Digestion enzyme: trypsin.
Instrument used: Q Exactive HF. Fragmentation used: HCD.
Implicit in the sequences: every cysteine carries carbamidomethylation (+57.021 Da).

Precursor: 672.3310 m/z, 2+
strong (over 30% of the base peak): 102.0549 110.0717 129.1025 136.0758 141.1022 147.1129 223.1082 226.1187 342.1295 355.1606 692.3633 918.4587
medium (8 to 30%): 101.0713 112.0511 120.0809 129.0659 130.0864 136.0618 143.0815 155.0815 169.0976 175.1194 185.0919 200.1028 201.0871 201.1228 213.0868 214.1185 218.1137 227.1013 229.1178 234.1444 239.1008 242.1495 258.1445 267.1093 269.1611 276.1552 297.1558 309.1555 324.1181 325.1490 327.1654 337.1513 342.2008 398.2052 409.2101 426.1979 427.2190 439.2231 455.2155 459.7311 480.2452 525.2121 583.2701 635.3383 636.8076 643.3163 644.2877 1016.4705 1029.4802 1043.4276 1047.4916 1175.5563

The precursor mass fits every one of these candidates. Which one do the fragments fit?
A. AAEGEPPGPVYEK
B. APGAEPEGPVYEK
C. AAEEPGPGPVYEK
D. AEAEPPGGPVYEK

Chosen: B (APGAEPEGPVYEK). Series b and y, matched ions: 7 for A, 14 for B, 7 for C and 7 for D.

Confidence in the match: 0.99
Peak annotations:
918.4587  y8
226.1187  b3
147.1129  y1
355.1606  int. PGAE
141.1022  a2
129.1025  y1-18
136.0758  imm Y
102.0549  imm E
692.3633  y6
1175.5563  y11
130.0864  y1-17
169.0976  b2
426.1979  b5
636.8076  y12^2
269.1611  a4
297.1558  b4
439.2231  y3
398.2052  a5
258.1445  y2-18
480.2452  int. PEGPV
1047.4916  y9
635.3383  y5
276.1552  y2
1029.4802  y9-18
459.7311  y8^2